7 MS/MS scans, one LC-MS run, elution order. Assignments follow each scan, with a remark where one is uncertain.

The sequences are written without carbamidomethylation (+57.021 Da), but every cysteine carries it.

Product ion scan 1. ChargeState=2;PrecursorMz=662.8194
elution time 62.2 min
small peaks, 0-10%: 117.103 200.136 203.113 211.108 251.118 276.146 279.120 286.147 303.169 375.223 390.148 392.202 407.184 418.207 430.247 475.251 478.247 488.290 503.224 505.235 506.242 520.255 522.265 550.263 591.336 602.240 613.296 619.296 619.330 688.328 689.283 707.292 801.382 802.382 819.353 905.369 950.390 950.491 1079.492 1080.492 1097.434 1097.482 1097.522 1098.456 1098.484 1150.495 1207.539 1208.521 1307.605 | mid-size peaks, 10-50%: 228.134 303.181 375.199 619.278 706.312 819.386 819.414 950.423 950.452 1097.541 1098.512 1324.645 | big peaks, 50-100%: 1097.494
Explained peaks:
  200.14 a2
  211.11 b2-NH3
  228.13 b2
  286.15 y2-NH3
  303.18 y2
  375.20 b3
  392.20 internal-FML
  418.21 y3
  478.25 a4
  505.24 y4
  506.24 b4
  520.26 internal-QFML
  613.30 y10++
  619.28 y5
  619.33 b5
  689.28 y6-NH3
  706.31 y6
  801.38 y7-H2O
  802.38 b7-H2O
  819.39 y7
  950.42 y8
  1079.49 y9-H2O
  1080.49 y9-NH3
  1097.49 y9
  1207.54 y10-H2O
  1208.52 y10-NH3
Sequences that fit:
1. VQFMLSNSDQR (prob. 0.99)
Precursor error: +0.1 ppm; Order not fixed by the main ion series: Q10-R11

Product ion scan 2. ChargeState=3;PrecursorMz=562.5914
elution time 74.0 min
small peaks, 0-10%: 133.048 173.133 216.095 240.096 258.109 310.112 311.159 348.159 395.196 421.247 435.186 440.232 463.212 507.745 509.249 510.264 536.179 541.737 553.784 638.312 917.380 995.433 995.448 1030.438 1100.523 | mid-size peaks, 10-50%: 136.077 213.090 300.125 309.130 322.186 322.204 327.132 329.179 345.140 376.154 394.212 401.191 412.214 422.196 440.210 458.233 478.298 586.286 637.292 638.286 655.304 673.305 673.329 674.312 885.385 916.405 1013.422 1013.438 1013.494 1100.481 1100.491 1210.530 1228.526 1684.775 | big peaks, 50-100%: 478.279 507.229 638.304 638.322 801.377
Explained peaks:
  136.08 Y immonium
  240.10 b2-H2O
  258.11 b2
  322.19 y2
  327.13 b3-H2O
  329.18 internal-QSI
  345.14 b3
  401.19 y6++
  440.21 b4-H2O
  458.23 b4
  478.28 y4
  507.23 y8++
  536.18 internal-PDYC
  541.74 y9-H2O++
  586.29 b5
  638.30 y5
  655.30 b6-H2O
  673.31 b6
  801.38 y6
  885.39 b8
  916.41 y7
  995.43 y8-H2O
  1013.44 y8
  1030.44 b9-H2O
  1100.48 y9
  1210.53 y10-H2O
  1228.53 y10
Sequences that fit:
1. EQSIQSPDYCGVFR (prob. 0.99)
Precursor error: +0.5 ppm; Order not fixed by the main ion series: E1-Q2, G11-V12, F13-R14

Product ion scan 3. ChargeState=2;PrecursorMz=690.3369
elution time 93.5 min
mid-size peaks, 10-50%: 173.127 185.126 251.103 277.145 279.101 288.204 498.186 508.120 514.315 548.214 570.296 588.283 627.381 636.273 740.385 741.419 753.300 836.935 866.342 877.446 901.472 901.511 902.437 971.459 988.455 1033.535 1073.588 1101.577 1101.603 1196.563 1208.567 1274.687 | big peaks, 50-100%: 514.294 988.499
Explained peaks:
  251.10 a2
  279.10 b2
  288.20 y2
  514.29 y4
  627.38 y5
  741.42 y6
  753.30 b6
  901.47 y7
  971.46 y8-NH3
  988.50 y8
  1101.58 y9
Sequences that fit:
1. DYLSCNLPELR (prob. 0.99)
Precursor error: +3.0 ppm; Order not fixed by the main ion series: D1-Y2, P8-E9, L10-R11

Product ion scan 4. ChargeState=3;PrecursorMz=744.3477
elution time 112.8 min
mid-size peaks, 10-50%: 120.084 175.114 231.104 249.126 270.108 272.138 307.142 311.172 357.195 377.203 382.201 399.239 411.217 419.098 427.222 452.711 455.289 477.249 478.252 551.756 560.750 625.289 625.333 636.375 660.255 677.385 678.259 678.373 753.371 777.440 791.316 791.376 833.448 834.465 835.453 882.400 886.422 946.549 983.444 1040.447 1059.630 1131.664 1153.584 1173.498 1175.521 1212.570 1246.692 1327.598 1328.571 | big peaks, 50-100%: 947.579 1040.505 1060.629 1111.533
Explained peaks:
  120.08 F immonium
  377.20 y3
  419.10 b3-NH3
  478.25 y4
  660.26 b5-H2O
  678.26 b5
  753.37 y6
  882.40 y7
  886.42 b7-H2O
  983.44 y8
  1111.53 y10
  1212.57 y11
  1327.60 y12
Sequences that fit:
1. QCM(+15.99)LEILDTAGTEQFTAMR (prob. 0.90)
Precursor error: +6.5 ppm; Order not fixed by the main ion series: Q1-E5, A10-G11, Q14-F15, A17-R19

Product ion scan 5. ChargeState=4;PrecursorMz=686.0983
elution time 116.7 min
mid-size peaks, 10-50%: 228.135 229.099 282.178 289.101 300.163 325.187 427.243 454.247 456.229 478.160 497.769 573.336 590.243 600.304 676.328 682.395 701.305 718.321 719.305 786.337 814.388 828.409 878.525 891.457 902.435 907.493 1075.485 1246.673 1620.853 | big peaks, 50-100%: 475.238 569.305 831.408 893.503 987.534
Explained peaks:
  228.14 b2
  229.10 internal-PM
  325.19 b3
  456.23 b4
  475.24 y4
  569.31 b5
  682.40 b6
  701.31 y6-NH3
  718.32 y6
  814.39 y7-NH3
  831.41 y7
  907.49 b8
Sequences that fit:
1. INPMILPQVVSSSECVGVIQDPACK (prob. 0.90)
Precursor error: +1.6 ppm; Order not fixed by the main ion series: I1-N2, P7-Q8, V9-V18, Q20-D21, P22-K25

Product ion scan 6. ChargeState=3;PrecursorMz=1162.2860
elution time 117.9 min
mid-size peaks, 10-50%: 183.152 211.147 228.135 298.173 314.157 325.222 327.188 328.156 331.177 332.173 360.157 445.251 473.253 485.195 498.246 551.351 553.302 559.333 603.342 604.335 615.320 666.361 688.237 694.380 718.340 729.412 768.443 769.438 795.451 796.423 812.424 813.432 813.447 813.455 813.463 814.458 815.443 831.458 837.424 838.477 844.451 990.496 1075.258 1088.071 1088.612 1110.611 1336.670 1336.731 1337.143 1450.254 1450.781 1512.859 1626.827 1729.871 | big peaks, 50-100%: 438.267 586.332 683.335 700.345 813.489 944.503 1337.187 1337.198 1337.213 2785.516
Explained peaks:
  360.16 b3
  586.33 b5
  683.34 b6-NH3
  795.45 b7-H2O
  796.42 b7-NH3
  813.45 b7
  944.50 y9
  1088.07 y22++
  1110.61 b10
  1336.67 y27++
  1450.25 y29++
  1626.83 y16
  2785.52 y28
Sequences that fit:
1. FDPILNIPSLAEPVPAALDSGPQPTPTETGKPSK (prob. 0.60)

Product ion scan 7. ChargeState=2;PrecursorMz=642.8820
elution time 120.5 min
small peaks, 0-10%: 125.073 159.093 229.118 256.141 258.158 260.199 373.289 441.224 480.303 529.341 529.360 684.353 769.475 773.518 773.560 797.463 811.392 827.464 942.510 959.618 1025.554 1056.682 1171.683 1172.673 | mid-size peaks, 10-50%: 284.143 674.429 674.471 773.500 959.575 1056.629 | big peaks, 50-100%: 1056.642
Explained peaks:
  159.09 W immonium
  229.12 b2
  260.20 y2
  284.14 internal-PW
  480.30 y8++
  773.52 y7
  959.58 y8
  1025.55 b9
  1056.64 y9
  1171.68 y10
Sequences that fit:
1. LDPWVTSLLLK (prob. 0.99)
Precursor error: +0.4 ppm; Order not fixed by the main ion series: V5-L9, L10-K11

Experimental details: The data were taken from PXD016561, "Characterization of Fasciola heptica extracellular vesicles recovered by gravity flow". Sample: Fasciola hepatica. The study characterises the protein cargo of extracellular vesicles released in vitro by adult Fasciola hepatica and isolated by a gravity flow dialysis method, comparing it with vesicles from differential centrifugation, and tests their immunomodulatory effects on murine dendritic cells. The deposited data are a shotgun proteomics identification of the gravity-flow vesicles. Peptides were generated by digestion with trypsin.